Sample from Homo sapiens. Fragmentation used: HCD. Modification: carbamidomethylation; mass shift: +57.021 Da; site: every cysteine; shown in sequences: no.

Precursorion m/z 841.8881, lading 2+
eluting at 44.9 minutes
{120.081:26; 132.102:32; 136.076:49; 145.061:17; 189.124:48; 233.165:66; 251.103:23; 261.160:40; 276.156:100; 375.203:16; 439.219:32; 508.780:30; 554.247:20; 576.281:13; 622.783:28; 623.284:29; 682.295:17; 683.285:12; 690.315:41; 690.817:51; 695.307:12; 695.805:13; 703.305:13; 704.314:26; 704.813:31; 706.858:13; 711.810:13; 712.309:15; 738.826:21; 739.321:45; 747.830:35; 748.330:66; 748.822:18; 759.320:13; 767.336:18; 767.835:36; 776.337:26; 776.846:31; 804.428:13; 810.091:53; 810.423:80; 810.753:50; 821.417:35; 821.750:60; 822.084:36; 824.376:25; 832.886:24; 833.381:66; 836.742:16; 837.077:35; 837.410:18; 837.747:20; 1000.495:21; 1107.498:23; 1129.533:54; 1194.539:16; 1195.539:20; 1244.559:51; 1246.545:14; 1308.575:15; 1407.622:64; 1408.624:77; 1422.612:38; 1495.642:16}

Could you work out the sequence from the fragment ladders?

Precursor record: m/z 841.8881 | charge 2+ | neutral mass 1681.762 Da.

Stepping through the y ions from the C-terminus, beginning from water plus a proton (19.018):
y1 132.102: +113.084 = L/I
y2 189.124: +57.022 = G
y3 276.156: +87.032 = S
y4 439.219: +163.063 = Y
y5 554.247: +115.028 = D
y6 683.285: +129.038 = E
y 1107.498: +424.213 = a gap, not read here
y 1194.539: +87.041 = S
y 1308.575: +114.036 = N
y 1422.612: +114.037 = N
Going from the last y ion to the whole peptide (MH+): 260.16 = tentatively F + L/I, order unknown

b series, reading in from the N-terminus, initial value a proton (1.007):
b2 261.160: +260.153 = tentatively F + L/I, order unknown
b3 375.203: +114.043 = N
b5 576.281: +201.078 = tentatively N + S, order unknown
b 1000.495: +424.214 = a gap, not read here
b 1129.533: +129.038 = E
b 1244.559: +115.026 = D
b 1407.622: +163.063 = Y
Delta (MH+ - H2O - last b): 257.14 = tentatively A + W, or E + K, or R + T, order unknown

Putting the steps together: {260.153}NNS{424.214}EDYSGL. This is not a full sequence. Read L as L or I.

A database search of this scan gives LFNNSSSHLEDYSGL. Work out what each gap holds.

- LF: calculated 260.152, observed 260.153
- SSHL: calculated 424.207, observed 424.214
The peptide's calculated mass is 1681.758 Da.

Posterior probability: 99%
Labelled peaks:
  120.08 Imm-F
  132.10 y1+
  136.08 Imm-Y
  145.06 internal SG
  189.12 y2+
  233.17 a2+
  251.10 internal YS
  261.16 b2+
  276.16 y3+
  375.20 b3+
  439.22 y4+
  554.25 y5+
  576.28 b5+
  622.78 b11++
  623.28 b11++ M+1
  683.29 y6+
  695.31 b12-H2O++
  695.81 b12-NH3++
  703.31 y13-NH3++
  704.31 b12++
  704.81 b12++ M+1
  711.81 y13++
  712.31 y13++ M+1
  738.83 b13-H2O++
  739.32 b13-NH3++
  747.83 b13++
  767.34 b14-H2O++
  767.84 b14-NH3++
  776.34 b14++
  776.85 b14++ M+1
  832.89 precursor-H2O++
  833.38 precursor-NH3++
  1000.50 b9+
  1107.50 y10+
  1129.53 b10+
  1194.54 y11+
  1195.54 y11+ M+1
  1244.56 b11+
  1308.58 y12+
  1407.62 b12+
  1408.62 b12+ M+1
  1422.61 y13+